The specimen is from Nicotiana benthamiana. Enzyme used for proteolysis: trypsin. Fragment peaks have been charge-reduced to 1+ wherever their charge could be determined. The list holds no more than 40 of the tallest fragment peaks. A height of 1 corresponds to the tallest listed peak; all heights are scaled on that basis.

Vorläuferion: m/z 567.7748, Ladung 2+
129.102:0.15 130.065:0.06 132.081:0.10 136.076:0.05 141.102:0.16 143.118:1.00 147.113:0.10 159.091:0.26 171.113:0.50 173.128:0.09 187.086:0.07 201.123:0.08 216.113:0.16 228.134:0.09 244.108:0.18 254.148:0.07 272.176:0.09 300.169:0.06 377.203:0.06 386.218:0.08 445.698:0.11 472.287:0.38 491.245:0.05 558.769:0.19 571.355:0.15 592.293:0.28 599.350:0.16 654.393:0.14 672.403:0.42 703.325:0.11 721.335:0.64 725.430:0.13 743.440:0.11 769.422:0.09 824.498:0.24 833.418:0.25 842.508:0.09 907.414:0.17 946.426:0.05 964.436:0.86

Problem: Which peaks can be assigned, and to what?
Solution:
| m/z | ion |
|---|---|
| 147.113 | y1 +K |
| 377.203 | y3 +TE |
| 491.245 | y4 +N |
| 592.293 | y5 +T |
| 721.335 | y6 +E |
| 907.414 | y7 +W |
| 964.436 | y8 +G |
| 171.113 | b2 +GL |
| 228.134 | b3 +G |
| 129.102 | y1-H2O |
| 703.325 | y6-H2O |
| 445.698 | y7-NH3^2 |
| 946.426 | y8-H2O |
| 143.118 | a2 |
| 558.769 | p-H2O^2 |
| 216.113 | internal-GW-CO |
| 244.108 | internal-GW |
| 159.091 | imm W |

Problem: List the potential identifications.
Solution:
- GLGWETNTEK [0.99]

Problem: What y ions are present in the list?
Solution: y1, y3, y4, y5, y6, y7 and y8.

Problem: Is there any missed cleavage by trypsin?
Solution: Zero missed sites.

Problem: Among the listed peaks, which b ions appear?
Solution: b2 and b3.

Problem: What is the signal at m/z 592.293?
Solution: At m/z 592.293: y5, corresponding to the last 5 residues (TNTEK), charge 1+.